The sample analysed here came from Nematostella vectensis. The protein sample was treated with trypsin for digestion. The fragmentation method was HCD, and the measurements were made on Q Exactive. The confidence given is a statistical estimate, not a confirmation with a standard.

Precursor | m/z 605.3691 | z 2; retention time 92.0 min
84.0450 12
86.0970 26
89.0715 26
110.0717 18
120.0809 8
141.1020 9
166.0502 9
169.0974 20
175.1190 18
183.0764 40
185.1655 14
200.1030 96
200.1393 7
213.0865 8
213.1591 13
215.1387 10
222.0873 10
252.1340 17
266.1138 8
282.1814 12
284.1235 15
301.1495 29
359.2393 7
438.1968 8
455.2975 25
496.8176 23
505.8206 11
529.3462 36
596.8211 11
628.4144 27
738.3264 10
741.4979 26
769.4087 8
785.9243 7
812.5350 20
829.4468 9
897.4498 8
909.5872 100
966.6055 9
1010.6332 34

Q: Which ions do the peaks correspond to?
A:
ion	m/z
y1+	175.1190
y3+	359.2393
y5+	529.3462
y6+	628.4144
y7+	741.4979
y8+	812.5350
y9+	909.5872
y9++	455.2975
y10+	1010.6332
y10++	505.8206
b2+	200.1030
b3+	301.1495
y10-H2O++	496.8176
b2-NH3+	183.0764
b3-NH3+	284.1235
int. PA-CO	141.1020
int. PA	169.0974
int. LV-CO	185.1655
int. LV	213.1591
int. PAL	282.1814
imm(Q-NH3)	84.0450
imm(L/I)	86.0970

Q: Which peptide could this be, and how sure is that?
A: AQTPALVGLALR
Certainty: 99%

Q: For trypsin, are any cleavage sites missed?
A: Zero.

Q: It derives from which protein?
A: Elongin-B (NEMVEDRAFT_v1g116912, A7SFY6), residues 69 to 80.

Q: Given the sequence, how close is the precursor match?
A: The computed m/z is 605.3693; the error is therefore -0.4 ppm.

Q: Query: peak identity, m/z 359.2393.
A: The peak at m/z 359.2393 is assigned to y3+, which represents the last 3 residues (ALR), charge 1+.